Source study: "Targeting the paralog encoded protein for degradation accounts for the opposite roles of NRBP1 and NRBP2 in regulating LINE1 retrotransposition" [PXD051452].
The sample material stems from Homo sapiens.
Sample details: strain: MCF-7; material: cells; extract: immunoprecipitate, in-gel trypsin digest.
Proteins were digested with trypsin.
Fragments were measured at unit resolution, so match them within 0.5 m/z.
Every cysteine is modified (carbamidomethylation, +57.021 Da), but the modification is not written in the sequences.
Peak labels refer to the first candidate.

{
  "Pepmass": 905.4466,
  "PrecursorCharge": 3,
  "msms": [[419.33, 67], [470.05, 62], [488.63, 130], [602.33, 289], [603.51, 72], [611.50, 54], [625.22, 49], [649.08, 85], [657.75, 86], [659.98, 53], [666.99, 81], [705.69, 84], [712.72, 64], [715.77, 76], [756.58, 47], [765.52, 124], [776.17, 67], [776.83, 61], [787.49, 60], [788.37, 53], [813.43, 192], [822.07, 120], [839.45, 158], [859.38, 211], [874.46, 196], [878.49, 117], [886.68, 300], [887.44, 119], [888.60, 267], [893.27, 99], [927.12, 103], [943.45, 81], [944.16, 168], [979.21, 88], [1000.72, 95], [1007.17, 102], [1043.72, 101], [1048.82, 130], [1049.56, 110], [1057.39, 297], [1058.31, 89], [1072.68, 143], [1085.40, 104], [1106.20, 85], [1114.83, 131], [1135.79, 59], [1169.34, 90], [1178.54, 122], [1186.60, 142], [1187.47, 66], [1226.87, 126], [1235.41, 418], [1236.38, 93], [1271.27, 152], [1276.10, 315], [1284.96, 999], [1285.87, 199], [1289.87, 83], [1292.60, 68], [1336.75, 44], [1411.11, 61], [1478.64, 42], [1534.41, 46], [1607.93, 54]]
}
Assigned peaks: no ion series assigned
Best hit: no confident match
Neutral mass: 2713.318 Da